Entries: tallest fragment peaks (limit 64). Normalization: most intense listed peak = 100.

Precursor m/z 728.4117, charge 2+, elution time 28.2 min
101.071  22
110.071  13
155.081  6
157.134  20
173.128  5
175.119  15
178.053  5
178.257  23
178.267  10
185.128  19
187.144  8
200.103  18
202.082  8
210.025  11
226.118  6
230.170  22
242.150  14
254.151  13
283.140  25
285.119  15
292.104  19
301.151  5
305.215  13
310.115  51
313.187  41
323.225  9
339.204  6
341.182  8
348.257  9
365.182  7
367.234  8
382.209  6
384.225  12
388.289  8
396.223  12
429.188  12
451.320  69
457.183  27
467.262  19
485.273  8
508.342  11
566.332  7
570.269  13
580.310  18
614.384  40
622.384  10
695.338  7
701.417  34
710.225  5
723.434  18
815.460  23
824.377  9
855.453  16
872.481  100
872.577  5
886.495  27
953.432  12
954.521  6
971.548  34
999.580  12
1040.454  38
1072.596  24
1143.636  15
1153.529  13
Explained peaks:
872.481 → y5
451.320 → y1
313.187 → b3
614.384 → y2
701.417 → y3
971.548 → y6
283.140 → QAT-H2O internal
1072.596 → y7
815.460 → y4
101.071 → Imm-Q
157.134 → a2
185.128 → b2
467.262 → b5-H2O
200.103 → QA internal
855.453 → y5-NH3
1143.636 → y8
242.150 → LQ internal
305.215 → tag ion
384.225 → b4
202.082 → NS internal
485.273 → b5
566.332 → b6-H2O
954.521 → y6-NH3
301.151 → QAT internal
Top hit: ALQATVGNSYK(tmtpro), 0.99
Modified residues: a TMTpro tag on K11
Elemental formula: C58[13C]7H107N15[15N]2O20
Calculated mass: 1454.8054 Da
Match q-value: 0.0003
Neutral mass: 1454.809 Da

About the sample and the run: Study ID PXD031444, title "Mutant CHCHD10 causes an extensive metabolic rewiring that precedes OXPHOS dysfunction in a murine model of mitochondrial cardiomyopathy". Sampled organism(s): Mus musculus. Experimental condition: material: heart. Protease: trypsin. Acquisition: HCD on Orbitrap Fusion Lumos.